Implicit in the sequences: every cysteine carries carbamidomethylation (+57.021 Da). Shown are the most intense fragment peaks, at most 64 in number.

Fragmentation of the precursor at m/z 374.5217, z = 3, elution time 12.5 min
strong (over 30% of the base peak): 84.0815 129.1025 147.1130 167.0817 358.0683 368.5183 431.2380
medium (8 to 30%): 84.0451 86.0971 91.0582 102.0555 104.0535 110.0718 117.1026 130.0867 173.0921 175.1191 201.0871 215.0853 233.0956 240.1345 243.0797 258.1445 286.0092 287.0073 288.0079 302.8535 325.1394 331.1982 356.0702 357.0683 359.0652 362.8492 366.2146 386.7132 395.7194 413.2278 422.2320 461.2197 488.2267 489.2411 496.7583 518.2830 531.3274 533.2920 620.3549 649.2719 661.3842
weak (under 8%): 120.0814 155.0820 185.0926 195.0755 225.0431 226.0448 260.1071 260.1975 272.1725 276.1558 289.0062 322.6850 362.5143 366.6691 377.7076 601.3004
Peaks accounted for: 147.11 = y1, 276.16 = y2, 533.29 = y4, 661.38 = y5, 331.20 = y5++, 395.72 = y6++, 431.24 = y7++, 496.76 = y8++, 488.23 = b8++, 129.10 = y1-H2O, 130.09 = y1-NH3, 258.14 = y2-H2O, 322.69 = y5-NH3++, 386.71 = y6-H2O++, 422.23 = y7-H2O++, 243.08 = b2-H2O, 102.06 = a1, 233.10 = a2, 368.52 = precursor-H2O+++, 84.05 = Imm-E-H2O, 84.08 = Imm-K-NH3, 104.05 = Imm-M
Putative peptide: EMAEKEKEK
ID confidence: 99%
Formula: C46H80N12O18S | Precursor mass error: -0.1 ppm | Bond coverage: 7 of 8 | Taxon: Homo sapiens | Measured neutral mass: 1120.543 Da

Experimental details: Biological source: Homo sapiens. Spectra were acquired by HCD fragmentation.